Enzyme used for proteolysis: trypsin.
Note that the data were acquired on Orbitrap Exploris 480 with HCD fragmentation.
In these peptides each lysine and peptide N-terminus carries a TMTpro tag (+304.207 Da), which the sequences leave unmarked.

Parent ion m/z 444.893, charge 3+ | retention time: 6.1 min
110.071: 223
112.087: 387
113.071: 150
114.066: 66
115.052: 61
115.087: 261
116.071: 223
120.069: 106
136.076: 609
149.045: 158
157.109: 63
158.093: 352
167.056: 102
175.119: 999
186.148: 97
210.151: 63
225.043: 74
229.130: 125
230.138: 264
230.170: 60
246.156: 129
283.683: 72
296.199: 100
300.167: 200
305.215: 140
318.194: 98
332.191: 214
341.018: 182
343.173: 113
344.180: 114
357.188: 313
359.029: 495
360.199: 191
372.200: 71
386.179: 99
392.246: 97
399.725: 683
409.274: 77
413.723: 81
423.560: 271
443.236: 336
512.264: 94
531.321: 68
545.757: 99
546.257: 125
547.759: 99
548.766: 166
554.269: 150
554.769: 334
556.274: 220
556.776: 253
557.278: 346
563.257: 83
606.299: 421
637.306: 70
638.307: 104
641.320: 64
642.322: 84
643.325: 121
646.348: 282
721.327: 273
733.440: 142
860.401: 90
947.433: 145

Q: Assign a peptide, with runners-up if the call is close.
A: SRDYM(+15.99)NAR
Conf.: 0.99

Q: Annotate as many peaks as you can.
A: y1 175.119, imm Y 136.076, y5-CH4SO 606.299, imm R-NH3 112.087, y1-NH3 158.093, y4-CH4SO 443.236, b3-NH3 646.348, y6-CH4SO 721.327, precursor-CH4SO(3+) 423.560, b3(2+) 332.191, y3 360.199, whole tag 305.215, y2 246.156, y2-NH3 229.130, y3-NH3 343.173, b1 392.246, b4(2+) 413.723, b2-NH3 531.321, y1-H2O 157.109

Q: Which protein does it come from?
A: Cleavage stimulation factor subunit 3 (CSTF3, Q12996), residues 210 to 217.

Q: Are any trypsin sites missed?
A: 1, located after R2.